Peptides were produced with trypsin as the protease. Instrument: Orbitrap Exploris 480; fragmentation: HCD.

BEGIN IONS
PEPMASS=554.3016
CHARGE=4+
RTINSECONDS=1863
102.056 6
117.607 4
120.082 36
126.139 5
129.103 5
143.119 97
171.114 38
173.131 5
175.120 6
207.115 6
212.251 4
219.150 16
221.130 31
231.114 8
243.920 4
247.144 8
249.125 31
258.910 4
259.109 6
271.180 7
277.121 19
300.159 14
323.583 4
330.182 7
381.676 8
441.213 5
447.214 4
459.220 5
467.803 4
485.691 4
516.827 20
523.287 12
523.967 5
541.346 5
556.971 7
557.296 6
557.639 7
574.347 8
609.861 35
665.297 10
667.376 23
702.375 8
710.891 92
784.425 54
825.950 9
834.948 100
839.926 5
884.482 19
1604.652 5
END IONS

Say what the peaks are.
y1 +R	175.12
y5	541.35
y5++	271.18
y9++	516.83
y10++ +D	574.35
y11++ +A	609.86
y12++ +D	667.38
y13++ +S	710.89
y14++ +F	784.43
y14+++	523.29
y15++ +T	834.95
y15+++	556.97
y16++ +V	884.48
b2 +GI	171.11
b3 +E	300.16
y13-NH3++	702.38
y15-H2O++	825.95
a2	143.12
int. FV-CO	219.15
int. TF-CO	221.13
int. TF-H2O	231.11
int. FV	247.14
int. TF	249.13
int. EF-H2O	259.11
int. EF	277.12
immonium E	102.06
immonium F	120.08

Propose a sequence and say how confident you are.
{"GIEFVTFSDADVVRHPLVGR": "99%"}